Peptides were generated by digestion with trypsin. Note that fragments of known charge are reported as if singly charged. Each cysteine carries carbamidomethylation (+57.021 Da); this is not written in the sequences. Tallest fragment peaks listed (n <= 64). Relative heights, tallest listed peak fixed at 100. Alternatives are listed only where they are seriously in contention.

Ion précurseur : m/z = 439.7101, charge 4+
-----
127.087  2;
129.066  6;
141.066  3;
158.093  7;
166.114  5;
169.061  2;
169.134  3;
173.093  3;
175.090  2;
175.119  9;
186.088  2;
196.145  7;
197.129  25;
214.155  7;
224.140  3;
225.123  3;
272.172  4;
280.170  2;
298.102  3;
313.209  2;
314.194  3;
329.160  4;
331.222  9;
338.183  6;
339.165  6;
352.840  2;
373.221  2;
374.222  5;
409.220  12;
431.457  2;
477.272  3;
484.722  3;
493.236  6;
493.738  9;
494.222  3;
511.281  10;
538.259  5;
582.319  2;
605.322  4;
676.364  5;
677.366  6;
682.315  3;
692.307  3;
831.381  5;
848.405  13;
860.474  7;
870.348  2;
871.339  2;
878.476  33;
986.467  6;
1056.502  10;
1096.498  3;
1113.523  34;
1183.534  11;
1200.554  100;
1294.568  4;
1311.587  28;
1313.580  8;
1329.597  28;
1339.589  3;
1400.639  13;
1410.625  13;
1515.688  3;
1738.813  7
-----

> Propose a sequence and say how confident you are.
{"QINAESGAHCELDRR": "confident"}

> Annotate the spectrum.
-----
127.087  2 [n/a];
129.066  6 [internal-GA];
141.066  3 [n/a];
158.093  7 [y1-NH3];
166.114  5 [y2^2+];
169.061  2 [n/a];
169.134  3 [n/a];
173.093  3 [n/a];
175.090  2 [n/a];
175.119  9 [y1];
186.088  2 [internal-NA];
196.145  7 [n/a];
197.129  25 [n/a];
214.155  7 [a2];
224.140  3 [b2-H2O];
225.123  3 [b2-NH3];
272.172  4 [n/a];
280.170  2 [y4^2+];
298.102  3 [n/a];
313.209  2 [y2-H2O];
314.194  3 [y2-NH3];
329.160  4 [y7^3+];
331.222  9 [y2];
338.183  6 [b3-H2O];
339.165  6 [b3-NH3];
352.840  2 [y8^3+];
373.221  2 [n/a];
374.222  5 [n/a];
409.220  12 [b4-H2O];
431.457  2 [n/a];
477.272  3 [n/a];
484.722  3 [y7-NH3^2+];
493.236  6 [y7^2+];
493.738  9 [n/a];
494.222  3 [n/a];
511.281  10 [n/a];
538.259  5 [b5-H2O];
582.319  2 [n/a];
605.322  4 [n/a];
676.364  5 [n/a];
677.366  6 [n/a];
682.315  3 [b7-H2O];
692.307  3 [y12-NH3^2+];
831.381  5 [y6-NH3];
848.405  13 [y6];
860.474  7 [n/a];
870.348  2 [n/a];
871.339  2 [n/a];
878.476  33 [n/a];
986.467  6 [n/a];
1056.502  10 [y8];
1096.498  3 [y9-NH3];
1113.523  34 [y9];
1183.534  11 [y10-NH3];
1200.554  100 [y10];
1294.568  4 [n/a];
1311.587  28 [y11-H2O];
1313.580  8 [n/a];
1329.597  28 [y11];
1339.589  3 [n/a];
1400.639  13 [y12];
1410.625  13 [n/a];
1515.688  3 [n/a];
1738.813  7 [n/a]
-----

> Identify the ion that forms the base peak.
m/z 1200.554, ion y10, the last 10 residues (SGAHCELDRR), charge 1+.

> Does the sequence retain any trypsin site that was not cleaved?
Missed after R14; count 1.

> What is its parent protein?
Far upstream element-binding protein 3 isoform X1 (LOC113494229, A0A7E5VJ04, Trichoplusia ni), residues 439 to 453.